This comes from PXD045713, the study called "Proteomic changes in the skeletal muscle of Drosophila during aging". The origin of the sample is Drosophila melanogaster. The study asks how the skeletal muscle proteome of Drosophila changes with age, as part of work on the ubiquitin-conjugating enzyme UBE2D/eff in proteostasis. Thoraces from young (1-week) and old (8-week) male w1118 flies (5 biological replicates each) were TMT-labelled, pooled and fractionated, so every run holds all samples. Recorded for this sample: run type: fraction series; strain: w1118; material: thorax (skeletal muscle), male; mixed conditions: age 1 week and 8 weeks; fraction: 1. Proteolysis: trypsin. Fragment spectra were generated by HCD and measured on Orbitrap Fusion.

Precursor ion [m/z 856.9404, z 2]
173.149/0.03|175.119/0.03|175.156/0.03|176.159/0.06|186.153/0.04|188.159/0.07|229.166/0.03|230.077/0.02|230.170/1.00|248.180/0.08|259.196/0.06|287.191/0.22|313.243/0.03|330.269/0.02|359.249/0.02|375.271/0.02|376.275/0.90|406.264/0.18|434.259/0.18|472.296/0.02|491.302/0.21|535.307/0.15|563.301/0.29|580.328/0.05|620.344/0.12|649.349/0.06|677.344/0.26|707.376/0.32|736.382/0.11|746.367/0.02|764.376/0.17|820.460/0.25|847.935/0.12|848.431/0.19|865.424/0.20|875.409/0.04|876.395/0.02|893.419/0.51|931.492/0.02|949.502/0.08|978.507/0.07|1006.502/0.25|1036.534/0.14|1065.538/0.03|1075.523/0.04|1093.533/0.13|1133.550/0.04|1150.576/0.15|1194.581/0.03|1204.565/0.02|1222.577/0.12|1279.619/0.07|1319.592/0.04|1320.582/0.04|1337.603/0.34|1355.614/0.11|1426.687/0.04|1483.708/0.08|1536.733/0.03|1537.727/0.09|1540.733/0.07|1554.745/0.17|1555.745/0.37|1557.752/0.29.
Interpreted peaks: y1 = 376.275, y2 = 491.302, y3 = 620.344, y4 = 707.376, y5 = 820.460, y6 = 949.502, y7 = 1036.534, y8 = 1150.576, y9 = 1279.619, y10 = 1426.687, b1 = 287.191, b2 = 434.259, b3 = 563.301, b4 = 677.344, b5 = 764.376, b6 = 893.419, b7 = 1006.502, b8 = 1093.533, b9 = 1222.577, b10 = 1337.603, y1-NH3 = 359.249, y6-H2O = 931.492, y8-NH3 = 1133.550, b5-H2O = 746.367, b6-H2O = 875.409, b6-NH3 = 876.395, b8-H2O = 1075.523, b9-H2O = 1204.565, b10-H2O = 1319.592, b10-NH3 = 1320.582, a1 = 259.196, a2 = 406.264, a3 = 535.307, a4 = 649.349, a5 = 736.382, a6 = 865.424, a7 = 978.507, a8 = 1065.538, a9 = 1194.581, p-H2O 2+ = 847.935, p-NH3 2+ = 848.431, cleaved tag = 230.170
Peptide call: (+229.16)-GFENSELSEDK(+229.16)
Match confidence: 99%
PTMs: a TMT 6/10/11-plex tag on the N-terminus and a TMT 6/10/11-plex tag on K11; Molecular formula: C68[13C]8H119N15[15N]2O27; Calculated mass: 1711.8670 Da; Precursor error: -0.5 ppm; Explained intensity: 81%; Backbone bonds with an ion: 10 of 10; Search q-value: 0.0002; Organism: Drosophila melanogaster; Observed mass: 1711.866 Da